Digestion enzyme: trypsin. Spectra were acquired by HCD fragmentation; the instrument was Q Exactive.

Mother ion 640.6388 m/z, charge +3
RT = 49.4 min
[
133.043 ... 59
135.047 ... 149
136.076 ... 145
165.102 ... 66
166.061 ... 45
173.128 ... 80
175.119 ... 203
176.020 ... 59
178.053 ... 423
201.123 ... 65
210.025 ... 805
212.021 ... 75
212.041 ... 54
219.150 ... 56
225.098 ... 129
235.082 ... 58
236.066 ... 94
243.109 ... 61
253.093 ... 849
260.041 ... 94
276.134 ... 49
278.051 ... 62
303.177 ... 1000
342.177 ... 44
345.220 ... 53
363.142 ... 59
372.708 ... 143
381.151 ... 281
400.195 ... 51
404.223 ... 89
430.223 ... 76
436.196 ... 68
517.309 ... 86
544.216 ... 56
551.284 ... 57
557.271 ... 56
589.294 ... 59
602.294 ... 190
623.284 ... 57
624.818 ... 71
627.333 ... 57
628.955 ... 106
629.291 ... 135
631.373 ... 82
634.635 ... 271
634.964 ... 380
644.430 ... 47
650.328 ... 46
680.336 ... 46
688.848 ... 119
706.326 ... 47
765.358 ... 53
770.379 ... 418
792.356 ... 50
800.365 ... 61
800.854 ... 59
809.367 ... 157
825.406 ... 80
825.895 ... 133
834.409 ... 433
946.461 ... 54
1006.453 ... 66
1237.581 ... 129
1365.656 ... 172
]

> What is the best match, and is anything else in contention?
DHQYQFLEDAVRN[Deamidated]QR, near certain, 99%

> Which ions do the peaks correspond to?
imm Y (136.076) | y1 (175.119) | a2 (225.098) | b2-H2O (235.082) | b2 (253.093) | internal QF (276.134) | y2 (303.177) | b3-H2O (363.142) | y6++ (372.708) | b3 (381.151) | y3-H2O (400.195) | y7++ (430.223) | b4 (544.216) | y9++ (551.284) | y14+++ (602.294) | y10++ (624.818) | prec-H2O+++ (634.635) | prec-NH3+++ (634.964) | y11-NH3++ (680.336) | y11++ (688.848) | y12++ (770.379) | b13-H2O++ (800.365) | b13-NH3++ (800.854) | b13++ (809.367) | y13-H2O++ (825.406) | y13-NH3++ (825.895) | y13++ (834.409)